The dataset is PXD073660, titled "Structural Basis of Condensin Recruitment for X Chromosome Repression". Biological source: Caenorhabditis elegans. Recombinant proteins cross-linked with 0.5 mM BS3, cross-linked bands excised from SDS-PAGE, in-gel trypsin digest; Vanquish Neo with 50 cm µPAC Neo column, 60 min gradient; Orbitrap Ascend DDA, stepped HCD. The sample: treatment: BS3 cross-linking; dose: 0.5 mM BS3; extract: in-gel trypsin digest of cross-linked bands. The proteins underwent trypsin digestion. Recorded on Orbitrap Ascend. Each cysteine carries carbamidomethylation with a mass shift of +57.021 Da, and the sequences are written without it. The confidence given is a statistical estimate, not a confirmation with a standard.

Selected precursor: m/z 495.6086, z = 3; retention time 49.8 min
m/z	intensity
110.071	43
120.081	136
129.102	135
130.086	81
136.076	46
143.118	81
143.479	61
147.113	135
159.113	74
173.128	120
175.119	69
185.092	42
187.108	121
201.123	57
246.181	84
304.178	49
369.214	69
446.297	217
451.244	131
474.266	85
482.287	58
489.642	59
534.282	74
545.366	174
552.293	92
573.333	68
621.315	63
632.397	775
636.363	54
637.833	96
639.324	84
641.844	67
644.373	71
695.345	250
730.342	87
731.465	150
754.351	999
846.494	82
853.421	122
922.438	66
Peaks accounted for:
imm. F: 120.081
y_1-H2O: 129.102
y_1-NH3: 130.086
y_1: 147.113
internal VS-CO: 159.113
internal SL-CO: 173.128
internal VS: 187.108
internal SL: 201.123
y_2: 246.181
b_2: 304.178
y_4: 446.297
b_3: 451.244
b_4-H2O: 534.282
y_5: 545.366
b_4: 552.293
b_5-H2O: 621.315
y_6: 632.397
b_5: 639.324
y_7: 731.465
b_6: 754.351
y_8: 846.494
b_7: 853.421
b_8-H2O: 922.438
Best candidate: RFFTSDVSVSLVK, 0.99
Formula: C68H109N17O20 | Error: +0.3 ppm | Matched intensity: 75% | Backbone bonds with an ion: 10 of 12 | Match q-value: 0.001 | Organism: Caenorhabditis elegans | Observed mass: 1483.804 Da